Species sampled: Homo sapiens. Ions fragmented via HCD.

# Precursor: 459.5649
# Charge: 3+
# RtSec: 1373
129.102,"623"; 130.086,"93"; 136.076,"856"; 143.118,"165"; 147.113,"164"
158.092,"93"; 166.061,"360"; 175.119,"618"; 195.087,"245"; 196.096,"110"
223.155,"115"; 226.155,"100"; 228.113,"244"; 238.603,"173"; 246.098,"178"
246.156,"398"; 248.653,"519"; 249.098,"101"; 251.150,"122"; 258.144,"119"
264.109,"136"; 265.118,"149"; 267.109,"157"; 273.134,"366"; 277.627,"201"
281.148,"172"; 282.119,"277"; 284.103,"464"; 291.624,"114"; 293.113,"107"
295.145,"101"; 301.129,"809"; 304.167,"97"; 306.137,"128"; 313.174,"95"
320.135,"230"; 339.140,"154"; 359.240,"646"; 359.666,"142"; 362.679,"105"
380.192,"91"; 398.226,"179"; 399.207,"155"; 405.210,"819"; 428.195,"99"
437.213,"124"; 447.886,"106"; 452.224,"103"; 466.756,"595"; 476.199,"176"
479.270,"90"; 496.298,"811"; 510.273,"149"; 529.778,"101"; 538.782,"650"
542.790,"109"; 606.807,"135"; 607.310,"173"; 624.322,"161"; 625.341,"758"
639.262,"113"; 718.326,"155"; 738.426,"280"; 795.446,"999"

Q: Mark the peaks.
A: y1 +R at 175.119; y2 +A at 246.156; y3 +I at 359.240; y4 +H at 496.298; y4(2+) at 248.653; y5 +E at 625.341; y5(2+) at 313.174; y6 +L at 738.426; y7 +G at 795.446; y7(2+) at 398.226; y8(2+) +H at 466.756; y9(2+) +S at 510.273; y10(2+) +G at 538.782; y11(2+) +H at 607.310; y11(3+) at 405.210; b2 +YH at 301.129; b5(2+) +GSH at 291.624; b6 +G at 639.262; b6(2+) at 320.135; y1-NH3 at 158.092; y4-NH3 at 479.270; y5-H2O(2+) at 304.167; y10-H2O(2+) at 529.778; a2 at 273.134; internal HG at 195.087; internal HI-CO at 223.155; internal EH-H2O at 249.098; internal HI at 251.150; internal HGS-H2O at 264.109; internal EH at 267.109; internal HGS at 282.119; internal GSHG at 339.140; internal LEH at 380.192; internal HGLE at 437.213; imm(Y) at 136.076

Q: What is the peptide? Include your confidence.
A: YHGSHGLEHIAR, very high